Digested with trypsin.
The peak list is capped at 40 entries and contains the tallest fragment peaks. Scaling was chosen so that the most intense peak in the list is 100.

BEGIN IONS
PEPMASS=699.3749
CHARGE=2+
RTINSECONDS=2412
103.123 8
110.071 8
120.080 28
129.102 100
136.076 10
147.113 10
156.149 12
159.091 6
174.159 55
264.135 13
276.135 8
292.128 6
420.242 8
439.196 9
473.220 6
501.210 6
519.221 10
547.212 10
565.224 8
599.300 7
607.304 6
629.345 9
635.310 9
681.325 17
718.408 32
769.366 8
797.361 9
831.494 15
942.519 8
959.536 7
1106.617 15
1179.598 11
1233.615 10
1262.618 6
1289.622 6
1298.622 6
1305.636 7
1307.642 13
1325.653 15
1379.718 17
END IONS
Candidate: QYFQIGGAISSVK
Certainty: 99%
Modified residues: none
Precursor mass error: +0.1 ppm
Intensity explained: 48%
Bond coverage: 6 of 12
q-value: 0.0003
Neutral mass: 1396.735 Da
Order taken from the database: Q1-Y2, G6-I9, S10-V12
Interpreted peaks:
120.080	Imm-F
129.102	y1-18
136.076	Imm-Y
147.113	y1
264.135	a2
292.128	b2
420.242	y4
439.196	b3
718.408	y8
831.494	y9
942.519	y10-17
1106.617	y11
1233.615	b12-18